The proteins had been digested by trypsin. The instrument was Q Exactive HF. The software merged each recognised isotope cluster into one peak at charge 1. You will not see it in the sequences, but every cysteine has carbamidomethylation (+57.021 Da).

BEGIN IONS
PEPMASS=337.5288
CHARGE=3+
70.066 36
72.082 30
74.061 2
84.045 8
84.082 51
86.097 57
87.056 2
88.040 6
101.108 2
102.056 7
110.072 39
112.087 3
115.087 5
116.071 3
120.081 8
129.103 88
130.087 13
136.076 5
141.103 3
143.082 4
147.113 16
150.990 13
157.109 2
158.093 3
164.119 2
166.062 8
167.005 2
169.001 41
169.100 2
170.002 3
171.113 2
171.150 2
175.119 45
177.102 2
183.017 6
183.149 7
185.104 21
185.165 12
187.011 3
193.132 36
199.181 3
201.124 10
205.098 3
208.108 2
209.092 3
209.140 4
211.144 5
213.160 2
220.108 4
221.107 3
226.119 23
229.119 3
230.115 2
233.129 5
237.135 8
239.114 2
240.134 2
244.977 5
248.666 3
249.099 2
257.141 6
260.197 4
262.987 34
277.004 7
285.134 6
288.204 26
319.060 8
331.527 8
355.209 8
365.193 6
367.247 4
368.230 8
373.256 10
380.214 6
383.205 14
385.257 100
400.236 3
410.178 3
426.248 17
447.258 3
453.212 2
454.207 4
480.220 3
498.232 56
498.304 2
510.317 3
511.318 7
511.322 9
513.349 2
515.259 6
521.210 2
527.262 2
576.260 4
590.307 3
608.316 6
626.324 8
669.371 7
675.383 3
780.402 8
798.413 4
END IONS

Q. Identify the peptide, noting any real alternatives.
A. [Formyl]-RPTDKPLR (high, 85%) or RPT[Formyl]DKPLR (very low, 5%)

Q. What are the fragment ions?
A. 70.07 (immonium P) | 74.06 (immonium T) | 84.08 (immonium K-NH3) | 86.10 (immonium L/I) | 88.04 (immonium D) | 101.11 (immonium K) | 112.09 (immonium R-NH3) | 157.11 (a1) | 158.09 (y1-NH3) | 175.12 (y1) | 185.10 (b1) | 193.13 (y3 2+) | 248.67 (y4-NH3 2+) | 288.20 (y2) | 331.53 (p-H2O 3+) | 355.21 (a3) | 365.19 (b3-H2O) | 367.25 (y3-H2O) | 368.23 (y3-NH3) | 383.21 (b3) | 385.26 (y3) | 480.22 (b4-H2O) | 498.23 (b4) | 513.35 (y4) | 608.32 (b5-H2O) | 626.32 (b5)

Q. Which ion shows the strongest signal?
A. The peak at m/z 385.257 belongs to y3, i.e. the last 3 residues (PLR), charge 1+.